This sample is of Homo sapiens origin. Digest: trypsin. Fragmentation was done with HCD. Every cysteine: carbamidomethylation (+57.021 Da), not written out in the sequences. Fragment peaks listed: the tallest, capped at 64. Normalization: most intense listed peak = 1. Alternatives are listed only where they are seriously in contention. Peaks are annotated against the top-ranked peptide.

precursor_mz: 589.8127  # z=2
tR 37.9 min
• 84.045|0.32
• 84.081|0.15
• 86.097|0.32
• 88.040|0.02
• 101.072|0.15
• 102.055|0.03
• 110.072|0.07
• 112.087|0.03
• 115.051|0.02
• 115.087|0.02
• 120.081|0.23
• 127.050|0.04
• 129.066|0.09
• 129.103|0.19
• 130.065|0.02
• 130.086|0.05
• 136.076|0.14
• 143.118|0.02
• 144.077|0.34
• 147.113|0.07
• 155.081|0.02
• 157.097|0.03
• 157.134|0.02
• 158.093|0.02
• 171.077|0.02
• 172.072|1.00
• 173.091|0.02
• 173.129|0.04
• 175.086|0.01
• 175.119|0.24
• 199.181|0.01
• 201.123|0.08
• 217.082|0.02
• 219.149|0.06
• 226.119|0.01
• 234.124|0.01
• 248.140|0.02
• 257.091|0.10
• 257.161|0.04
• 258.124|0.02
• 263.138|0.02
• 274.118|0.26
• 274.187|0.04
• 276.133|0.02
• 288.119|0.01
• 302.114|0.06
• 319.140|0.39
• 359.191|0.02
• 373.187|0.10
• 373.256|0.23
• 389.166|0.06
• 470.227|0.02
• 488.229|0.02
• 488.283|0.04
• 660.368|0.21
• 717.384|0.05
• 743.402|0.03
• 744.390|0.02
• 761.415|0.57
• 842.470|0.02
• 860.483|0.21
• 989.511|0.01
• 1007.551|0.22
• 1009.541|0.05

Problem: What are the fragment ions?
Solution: imm(Q-NH3) at 84.045, imm(D) at 88.040, imm(Q) at 101.072, imm(R-NH3) at 112.087, imm(F) at 120.081, a1+ at 144.077, internal TA-H2O at 155.081, y1-NH3+ at 158.093, b1+ at 172.072, internal TA at 173.091, internal VT-CO at 173.129, y1+ at 175.119, internal VT at 201.123, internal TD at 217.082, y2-NH3+ at 257.161, y2+ at 274.187, internal ATD at 288.119, b2-NH3+ at 302.114, b2+ at 319.140, y3+ at 373.256, internal TATD at 389.166, y4+ at 488.283, y6+ at 660.368, y7-H2O+ at 743.402, y7-NH3+ at 744.390, y7+ at 761.415, y8-H2O+ at 842.470, y8+ at 860.483, y9+ at 1007.551

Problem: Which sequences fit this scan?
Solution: (carb)-QFVTATDVVR 99%

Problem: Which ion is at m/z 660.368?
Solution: mz=660.368; ion=y6+; description=the last 6 residues (ATDVVR), charge 1+

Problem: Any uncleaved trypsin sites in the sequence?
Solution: No.

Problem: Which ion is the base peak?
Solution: m/z 172.072 = b1+; the first residue (Q), charge 1+.

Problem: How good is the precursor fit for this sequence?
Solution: Calculated m/z: 589.8118; error: +1.4 ppm.